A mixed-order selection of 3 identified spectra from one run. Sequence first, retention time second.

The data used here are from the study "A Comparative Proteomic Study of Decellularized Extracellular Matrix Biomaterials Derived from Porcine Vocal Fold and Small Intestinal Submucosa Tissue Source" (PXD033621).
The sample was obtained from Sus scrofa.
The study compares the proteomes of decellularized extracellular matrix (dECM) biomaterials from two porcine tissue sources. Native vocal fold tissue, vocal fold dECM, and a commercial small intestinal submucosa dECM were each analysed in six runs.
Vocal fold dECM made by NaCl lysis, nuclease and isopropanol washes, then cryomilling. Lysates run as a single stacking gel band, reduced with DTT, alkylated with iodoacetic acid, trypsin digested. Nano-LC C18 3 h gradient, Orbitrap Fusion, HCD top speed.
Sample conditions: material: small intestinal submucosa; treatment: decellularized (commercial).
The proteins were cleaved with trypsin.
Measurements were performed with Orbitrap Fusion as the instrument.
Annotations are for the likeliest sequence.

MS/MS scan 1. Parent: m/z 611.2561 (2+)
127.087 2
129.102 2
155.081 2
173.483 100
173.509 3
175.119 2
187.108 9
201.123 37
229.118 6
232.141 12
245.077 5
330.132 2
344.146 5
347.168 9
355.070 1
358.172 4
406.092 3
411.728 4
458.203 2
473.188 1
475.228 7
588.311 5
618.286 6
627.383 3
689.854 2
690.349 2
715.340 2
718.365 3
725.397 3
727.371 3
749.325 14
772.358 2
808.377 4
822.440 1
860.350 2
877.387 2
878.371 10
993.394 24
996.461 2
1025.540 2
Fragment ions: 175.119 [y1], 232.141 [y2], 347.168 [y3], 475.228 [y4], 588.311 [y5], 749.325 [y6], 878.371 [y7], 993.394 [y8], 229.118 [b2], 344.146 [b3], 473.188 [b4], 458.203 [y4-NH3], 860.350 [y7-H2O], 201.123 [a2], 245.077 [int. DE], 406.092 [int. DEC[Carboxymethyl]]
Best hit: DIDEC[Carboxymethyl]LQN[Deamidated]GR
Certainty: confident, 99%
Other possibilities: none in contention
RT: 40.6 min

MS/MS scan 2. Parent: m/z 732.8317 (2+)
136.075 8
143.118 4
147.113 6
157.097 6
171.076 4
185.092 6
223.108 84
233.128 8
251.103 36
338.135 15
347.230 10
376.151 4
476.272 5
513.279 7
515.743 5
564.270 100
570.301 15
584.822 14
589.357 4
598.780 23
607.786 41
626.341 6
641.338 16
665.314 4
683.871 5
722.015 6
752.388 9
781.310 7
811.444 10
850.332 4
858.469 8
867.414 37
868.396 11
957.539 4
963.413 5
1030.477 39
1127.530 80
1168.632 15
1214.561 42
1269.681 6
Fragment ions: 147.113 [y1], 347.230 [y3], 476.272 [y4], 589.357 [y5], 752.388 [y6], 867.414 [y7], 1030.477 [y8], 515.743 [y8++], 1127.530 [y9], 564.270 [y9++], 1214.561 [y10], 607.786 [y10++], 251.103 [b2], 338.135 [b3], 598.780 [y10-H2O++], 223.108 [a2], 157.097 [int. SP-CO], 185.092 [int. SP], 376.151 [int. PYD], 781.310 [int. PYDM[Dioxidation]LE], 136.075 [imm Y]
Best hit: SYSPYDM[Dioxidation]LESIK
Certainty: fairly confident, 90%
Other possibilities: none in contention
RT: 75.8 min

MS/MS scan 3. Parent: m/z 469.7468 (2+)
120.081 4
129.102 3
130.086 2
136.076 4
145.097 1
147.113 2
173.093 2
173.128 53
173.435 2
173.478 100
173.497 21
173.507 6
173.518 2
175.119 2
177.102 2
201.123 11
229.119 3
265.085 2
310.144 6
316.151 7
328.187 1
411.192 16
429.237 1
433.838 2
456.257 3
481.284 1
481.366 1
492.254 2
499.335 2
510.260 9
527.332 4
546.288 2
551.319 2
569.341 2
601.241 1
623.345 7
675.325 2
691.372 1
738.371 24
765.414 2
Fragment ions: 147.113 [y1], 310.144 [y2], 411.192 [y3], 510.260 [y4], 623.345 [y5], 738.371 [y6], 201.123 [b2], 316.151 [b3], 429.237 [b4], 129.102 [y1-H2O], 130.086 [y1-NH3], 492.254 [y4-H2O], 173.128 [a2], 229.119 [int. LD], 265.085 [int. TM[Dioxidation]], 328.187 [int. DLV]
Best hit: SLDLVTM[Dioxidation]K
Certainty: fairly confident, 90%
Other possibilities: none in contention
RT: 41.7 min